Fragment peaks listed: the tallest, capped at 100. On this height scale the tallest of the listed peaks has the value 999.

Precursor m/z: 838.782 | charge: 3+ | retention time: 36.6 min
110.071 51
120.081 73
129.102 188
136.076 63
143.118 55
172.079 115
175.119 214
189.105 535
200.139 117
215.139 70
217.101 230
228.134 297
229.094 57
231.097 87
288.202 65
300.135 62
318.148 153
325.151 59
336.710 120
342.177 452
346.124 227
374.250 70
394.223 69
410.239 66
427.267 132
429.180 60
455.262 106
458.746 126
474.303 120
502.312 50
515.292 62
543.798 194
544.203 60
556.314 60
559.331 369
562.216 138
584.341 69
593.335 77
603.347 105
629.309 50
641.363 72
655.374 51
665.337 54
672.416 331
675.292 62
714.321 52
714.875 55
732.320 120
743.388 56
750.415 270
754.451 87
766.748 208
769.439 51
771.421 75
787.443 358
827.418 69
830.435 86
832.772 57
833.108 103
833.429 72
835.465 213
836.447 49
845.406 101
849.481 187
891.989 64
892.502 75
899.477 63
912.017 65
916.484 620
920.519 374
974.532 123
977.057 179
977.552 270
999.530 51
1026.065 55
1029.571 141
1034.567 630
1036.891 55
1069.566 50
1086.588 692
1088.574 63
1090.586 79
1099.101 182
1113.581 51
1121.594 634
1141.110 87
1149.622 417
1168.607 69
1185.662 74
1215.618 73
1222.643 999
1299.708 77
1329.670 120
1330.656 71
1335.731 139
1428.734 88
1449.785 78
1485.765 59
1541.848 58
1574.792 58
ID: CITEDLGIKLENVGIEDLGQAKR [99%]
PTMs: none; Explained intensity: 62%; Protein's organism: Akkermansia muciniphila; Observed mass: 2513.324 Da; Order not shown by the fragments: C1-I2, A21-K22
Fragment ions:
- y1, 175.119
- a2, 189.105
- internal AK, 200.139
- internal IT, 215.139
- b2, 217.101
- internal TE, 231.097
- b3-H2O, 300.135
- b3, 318.148
- y6++, 336.710
- internal TED, 346.124
- y3, 374.250
- y7++, 394.223
- b4-H2O, 429.180
- y8++, 458.746
- y4, 502.312
- y9++, 515.292
- b10++, 543.798
- b5-H2O, 544.203
- y5, 559.331
- b5, 562.216
- y11++, 593.335
- b12++, 665.337
- y6, 672.416
- b6, 675.292
- b7-H2O, 714.321
- b13++, 714.875
- b7, 732.320
- b14++, 743.388
- y21+++, 766.748
- y7-H2O, 769.439
- y14++, 771.421
- y7, 787.443
- precursor-H2O+++, 832.772
- precursor-NH3+++, 833.108
- y15++, 835.465
- b8, 845.406
- y17-NH3++, 912.017
- y8, 916.484
- y17++, 920.519
- y18++, 977.057
- y18++ isotope, 977.552
- y19-NH3++, 1026.065
- y9, 1029.571
- y19++, 1034.567
- b10-NH3, 1069.566
- b10, 1086.588
- y20-NH3++, 1090.586
- y20++, 1099.101
- y21-NH3++, 1141.110
- y21++, 1149.622
- y11, 1185.662
- b11, 1215.618
- y12, 1299.708
- b12, 1329.670
- b13, 1428.734
- b14, 1485.765
- y14, 1541.848
Probable co-eluting peptide: LNNLTSGQVFESVLR, 2+, precursor 838.96. Ions: b2 228.134, y2 288.202, b3 342.177, b4 455.262, y4 474.303, y5 603.347, y6 750.415, y7 849.481, y10 1121.594, y11 1222.643, y12 1335.731

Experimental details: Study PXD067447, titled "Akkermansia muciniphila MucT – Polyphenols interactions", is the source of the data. The sample was taken from Akkermansia muciniphila ATCC BAA-835. The sample: strain: MucT (ATCC BAA-835); material: cells; medium: basal medium; treatment: vehicle control; time: 12 h. The protease here was trypsin. Data were collected with HCD fragmentation on Orbitrap Exploris 480.